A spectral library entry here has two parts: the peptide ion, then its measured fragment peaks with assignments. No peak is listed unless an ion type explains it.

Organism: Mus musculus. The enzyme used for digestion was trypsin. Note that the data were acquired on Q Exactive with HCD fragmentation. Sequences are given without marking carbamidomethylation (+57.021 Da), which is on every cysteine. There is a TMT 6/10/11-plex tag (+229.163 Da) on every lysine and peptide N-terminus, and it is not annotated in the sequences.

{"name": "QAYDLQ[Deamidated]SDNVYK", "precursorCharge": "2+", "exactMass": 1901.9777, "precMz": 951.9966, "mz_values": [136.076,230.170,317.110,330.234,350.135,358.229,376.276,401.271,429.266,539.339,564.334,592.329,638.408,690.331,707.356,735.423,752.450,820.440,867.473,921.486,942.989,949.485,954.508,1036.519,1065.542,1083.551,1151.544,1196.634,1265.582,1266.592,1311.660,1312.668,1364.657,1474.715], "intensity_values": [47,1000,10,292,28,606,405,106,333,337,69,125,77,29,544,24,207,99,23,11,20,87,85,12,12,28,75,65,64,77,21,25,33,11], "assignment": ["Imm-Y","cleaved tag","internal SDN","a(1)","internal AYD","b(1)","y(1)","a(2)","b(2)","y(2)","a(3)","b(3)","y(3)","b(4)-NH3","b(4)","y(4)-NH3","y(4)","b(5)","y(5)","a(6)","p-H2O++","b(6)","y(6)","b(7)","y(7)-H2O","y(7)","b(8)","y(8)","b(9)","b(9) isotope","y(9)","y(9) isotope","b(10)","y(10)"]}
Certainty: confident